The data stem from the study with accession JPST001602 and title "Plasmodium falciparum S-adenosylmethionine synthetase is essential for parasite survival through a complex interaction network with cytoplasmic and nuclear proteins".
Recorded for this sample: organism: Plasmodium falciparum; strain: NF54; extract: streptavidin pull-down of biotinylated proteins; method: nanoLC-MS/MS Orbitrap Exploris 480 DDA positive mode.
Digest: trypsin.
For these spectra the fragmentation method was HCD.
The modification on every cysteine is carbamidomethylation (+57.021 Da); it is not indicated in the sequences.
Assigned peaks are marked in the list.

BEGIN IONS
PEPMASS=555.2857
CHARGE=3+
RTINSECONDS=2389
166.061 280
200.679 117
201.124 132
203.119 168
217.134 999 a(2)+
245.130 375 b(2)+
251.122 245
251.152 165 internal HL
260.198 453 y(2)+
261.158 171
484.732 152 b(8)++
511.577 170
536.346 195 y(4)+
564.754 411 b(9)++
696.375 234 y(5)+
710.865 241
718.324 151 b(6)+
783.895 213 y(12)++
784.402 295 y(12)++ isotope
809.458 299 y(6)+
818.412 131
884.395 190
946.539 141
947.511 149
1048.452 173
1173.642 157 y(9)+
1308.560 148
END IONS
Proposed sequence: PFMDLNHLCYLLK
Match probability: 99%
Modified residues: only the fixed ones
Elemental formula: C77H118N18O19S2
Calculated mass: 1662.8262 Da
Mass error: +5.4 ppm
Bond coverage: 8 of 12
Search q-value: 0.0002
Measured neutral mass: 1662.835 Da
Peptide ends: one end was not made by the enzyme